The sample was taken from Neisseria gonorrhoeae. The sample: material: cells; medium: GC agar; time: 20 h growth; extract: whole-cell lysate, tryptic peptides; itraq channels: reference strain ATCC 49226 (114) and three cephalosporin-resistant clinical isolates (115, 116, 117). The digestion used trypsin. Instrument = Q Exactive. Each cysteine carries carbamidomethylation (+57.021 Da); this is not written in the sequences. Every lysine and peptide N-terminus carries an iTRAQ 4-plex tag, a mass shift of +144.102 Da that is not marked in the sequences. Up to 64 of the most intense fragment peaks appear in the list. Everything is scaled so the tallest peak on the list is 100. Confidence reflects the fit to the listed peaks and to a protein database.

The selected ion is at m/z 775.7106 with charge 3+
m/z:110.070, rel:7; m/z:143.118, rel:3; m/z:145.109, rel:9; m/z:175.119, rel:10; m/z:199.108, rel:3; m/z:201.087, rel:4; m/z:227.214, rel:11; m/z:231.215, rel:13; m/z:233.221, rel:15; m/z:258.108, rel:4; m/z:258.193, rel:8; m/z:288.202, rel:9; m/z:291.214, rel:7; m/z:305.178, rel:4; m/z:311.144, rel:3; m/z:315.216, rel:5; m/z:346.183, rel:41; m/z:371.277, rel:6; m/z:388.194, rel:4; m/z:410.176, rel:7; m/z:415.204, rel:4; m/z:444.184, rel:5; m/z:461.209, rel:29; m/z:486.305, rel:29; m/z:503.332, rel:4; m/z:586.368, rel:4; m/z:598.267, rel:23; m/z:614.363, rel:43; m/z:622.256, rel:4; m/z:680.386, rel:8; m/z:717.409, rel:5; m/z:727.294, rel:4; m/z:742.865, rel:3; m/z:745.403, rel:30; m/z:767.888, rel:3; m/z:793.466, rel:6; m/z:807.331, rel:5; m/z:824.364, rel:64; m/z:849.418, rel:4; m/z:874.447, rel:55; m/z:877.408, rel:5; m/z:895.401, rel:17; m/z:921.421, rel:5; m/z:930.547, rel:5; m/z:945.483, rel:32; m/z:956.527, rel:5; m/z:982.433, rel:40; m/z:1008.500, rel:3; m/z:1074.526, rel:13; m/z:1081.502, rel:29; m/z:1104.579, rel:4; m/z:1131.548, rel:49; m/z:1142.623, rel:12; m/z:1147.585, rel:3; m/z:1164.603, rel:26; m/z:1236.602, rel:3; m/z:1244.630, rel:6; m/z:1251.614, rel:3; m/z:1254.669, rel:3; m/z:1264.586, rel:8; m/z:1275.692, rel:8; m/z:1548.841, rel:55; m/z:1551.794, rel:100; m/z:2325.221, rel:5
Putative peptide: LIDQMEAEGIVSAPEHN[Deamidated]GNR
Estimated confidence: very high, 99%
Formula: C94[13C]3H157N28[15N]O35S
Calculated monoisotopic mass: 2324.1189 Da
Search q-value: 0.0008
Precursor neutral mass: 2324.110 Da
Stretches of unproven order: P14-E15, G18-N19
Identified fragments:
m/z:110.070, rel:7, label:immonium H; m/z:143.118, rel:3, label:n/a; m/z:145.109, rel:9, label:whole tag; m/z:175.119, rel:10, label:y1; m/z:199.108, rel:3, label:n/a; m/z:201.087, rel:4, label:EA internal; m/z:227.214, rel:11, label:n/a; m/z:231.215, rel:13, label:n/a; m/z:233.221, rel:15, label:n/a; m/z:258.108, rel:4, label:AEG internal; m/z:258.193, rel:8, label:b1; m/z:288.202, rel:9, label:n/a; m/z:291.214, rel:7, label:n/a; m/z:305.178, rel:4, label:n/a; m/z:311.144, rel:3, label:n/a; m/z:315.216, rel:5, label:n/a; m/z:346.183, rel:41, label:y3; m/z:371.277, rel:6, label:b2; m/z:388.194, rel:4, label:n/a; m/z:410.176, rel:7, label:n/a; m/z:415.204, rel:4, label:n/a; m/z:444.184, rel:5, label:y4-NH3; m/z:461.209, rel:29, label:y4; m/z:486.305, rel:29, label:b3; m/z:503.332, rel:4, label:n/a; m/z:586.368, rel:4, label:a4; m/z:598.267, rel:23, label:y5; m/z:614.363, rel:43, label:b4; m/z:622.256, rel:4, label:n/a; m/z:680.386, rel:8, label:n/a; m/z:717.409, rel:5, label:a5; m/z:727.294, rel:4, label:n/a; m/z:742.865, rel:3, label:n/a; m/z:745.403, rel:30, label:b5; m/z:767.888, rel:3, label:n/a; m/z:793.466, rel:6, label:n/a; m/z:807.331, rel:5, label:y7-NH3; m/z:824.364, rel:64, label:y7; m/z:849.418, rel:4, label:n/a; m/z:874.447, rel:55, label:b6; m/z:877.408, rel:5, label:n/a; m/z:895.401, rel:17, label:y8; m/z:921.421, rel:5, label:n/a; m/z:930.547, rel:5, label:n/a; m/z:945.483, rel:32, label:b7; m/z:956.527, rel:5, label:n/a; m/z:982.433, rel:40, label:y9; m/z:1008.500, rel:3, label:n/a; m/z:1074.526, rel:13, label:b8; m/z:1081.502, rel:29, label:y10; m/z:1104.579, rel:4, label:n/a; m/z:1131.548, rel:49, label:b9; m/z:1142.623, rel:12, label:n/a; m/z:1147.585, rel:3, label:n/a; m/z:1164.603, rel:26, label:n/a; m/z:1236.602, rel:3, label:n/a; m/z:1244.630, rel:6, label:b10; m/z:1251.614, rel:3, label:y12; m/z:1254.669, rel:3, label:n/a; m/z:1264.586, rel:8, label:n/a; m/z:1275.692, rel:8, label:n/a; m/z:1548.841, rel:55, label:n/a; m/z:1551.794, rel:100, label:n/a; m/z:2325.221, rel:5, label:n/a